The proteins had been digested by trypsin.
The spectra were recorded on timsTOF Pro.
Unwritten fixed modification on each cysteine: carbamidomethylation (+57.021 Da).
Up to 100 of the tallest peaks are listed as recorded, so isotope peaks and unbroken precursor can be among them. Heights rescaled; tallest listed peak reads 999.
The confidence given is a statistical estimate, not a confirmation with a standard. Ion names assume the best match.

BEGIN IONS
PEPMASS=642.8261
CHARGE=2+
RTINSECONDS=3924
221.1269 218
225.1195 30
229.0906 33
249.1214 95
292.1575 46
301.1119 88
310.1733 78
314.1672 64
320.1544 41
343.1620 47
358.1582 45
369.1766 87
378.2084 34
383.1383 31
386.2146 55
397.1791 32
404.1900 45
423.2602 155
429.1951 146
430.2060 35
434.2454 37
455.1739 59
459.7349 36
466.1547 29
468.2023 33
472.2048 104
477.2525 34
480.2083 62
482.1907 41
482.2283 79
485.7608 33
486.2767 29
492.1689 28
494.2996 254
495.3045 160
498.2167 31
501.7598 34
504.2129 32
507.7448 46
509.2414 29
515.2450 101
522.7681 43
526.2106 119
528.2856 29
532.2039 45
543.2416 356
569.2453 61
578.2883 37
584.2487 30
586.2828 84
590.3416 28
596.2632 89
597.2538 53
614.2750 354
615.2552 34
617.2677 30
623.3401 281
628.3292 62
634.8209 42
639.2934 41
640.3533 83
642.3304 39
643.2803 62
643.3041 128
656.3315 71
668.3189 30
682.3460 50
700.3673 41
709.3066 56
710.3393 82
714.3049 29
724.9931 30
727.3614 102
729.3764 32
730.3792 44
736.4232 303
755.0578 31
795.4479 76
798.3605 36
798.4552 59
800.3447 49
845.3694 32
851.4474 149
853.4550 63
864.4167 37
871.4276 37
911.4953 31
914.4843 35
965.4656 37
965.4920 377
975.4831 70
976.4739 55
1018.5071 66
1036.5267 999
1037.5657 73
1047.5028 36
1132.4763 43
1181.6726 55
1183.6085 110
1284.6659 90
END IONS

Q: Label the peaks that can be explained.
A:
310.17  y2
423.26  y3
494.30  y4
623.34  y5
736.42  y6
851.45  y7
965.49  y8
1036.53  y9
1183.61  y10
249.12  b2
320.15  b3
975.48  b9
1018.51  y9-H2O
532.20  b5-NH3
845.37  b8-NH3
221.13  a2
301.11  internal AND
343.16  internal NDL
358.16  internal DLE
429.20  internal DLEA
472.20  internal NDLE
495.30  y4 isotope

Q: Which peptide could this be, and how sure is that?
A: TFANDLEAIYK
Certainty: 99%

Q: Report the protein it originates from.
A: Angiotensin-converting enzyme (LOC110491548, A0A8C7PCU0, Oncorhynchus mykiss), residues 226 to 236; number of other genes with the same peptide: 1.

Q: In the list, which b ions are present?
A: b2, b3 and b9.

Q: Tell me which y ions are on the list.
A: y2, y3, y4, y5, y6, y7, y8, y9 and y10.